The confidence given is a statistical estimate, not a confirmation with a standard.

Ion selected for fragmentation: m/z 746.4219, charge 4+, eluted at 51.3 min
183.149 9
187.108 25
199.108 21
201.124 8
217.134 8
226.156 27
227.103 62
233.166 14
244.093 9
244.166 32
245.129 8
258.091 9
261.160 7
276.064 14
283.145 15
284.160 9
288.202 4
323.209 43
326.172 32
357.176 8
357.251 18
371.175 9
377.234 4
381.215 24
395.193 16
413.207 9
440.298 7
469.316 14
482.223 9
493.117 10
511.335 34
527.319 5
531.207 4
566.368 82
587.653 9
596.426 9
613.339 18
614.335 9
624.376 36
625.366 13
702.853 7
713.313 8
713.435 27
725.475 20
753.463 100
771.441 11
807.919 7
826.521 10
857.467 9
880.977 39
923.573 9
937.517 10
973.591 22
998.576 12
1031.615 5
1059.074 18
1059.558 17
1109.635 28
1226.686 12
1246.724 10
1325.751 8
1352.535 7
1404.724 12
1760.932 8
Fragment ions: y3 +PIK = 357.251, y8 = 998.576, y10 +ID = 1226.686, y11 +V = 1325.751, y15 = 1760.932, y15^2 = 880.977, y15^3 = 587.653, y16^2 +L = 937.517, y19^2 +GAD = 1059.074, b4 = 440.298, b5 +A = 511.335, b7 +LE = 753.463, b7^2 = 377.234, b9 +IG = 923.573, b11 +AD = 1109.635, int(GAD) = 244.093, int(DLP) = 326.172, int(IGAD) = 357.176
Proposed peptides:
1. RIAVALEIGADLPSNHVIDRWLGEPIK | 0.85
2. other | 0.15
Mods: none
Precursor error: +4.5 ppm
Explained intensity: 33%
Cleavages seen: 11 of 26
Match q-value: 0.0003
Protein's organism: Homo sapiens
Observed mass: 2981.658 Da
Order taken from the database: R1-V4, L6-E7, A10-D11, P13-H16, I18-D19, R20-E24, P25-K27

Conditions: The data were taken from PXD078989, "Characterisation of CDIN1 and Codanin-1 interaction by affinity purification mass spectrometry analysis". Species of origin: Homo sapiens. Protease used: trypsin. The instrument in this experiment was Q Exactive; ions were fragmented by HCD.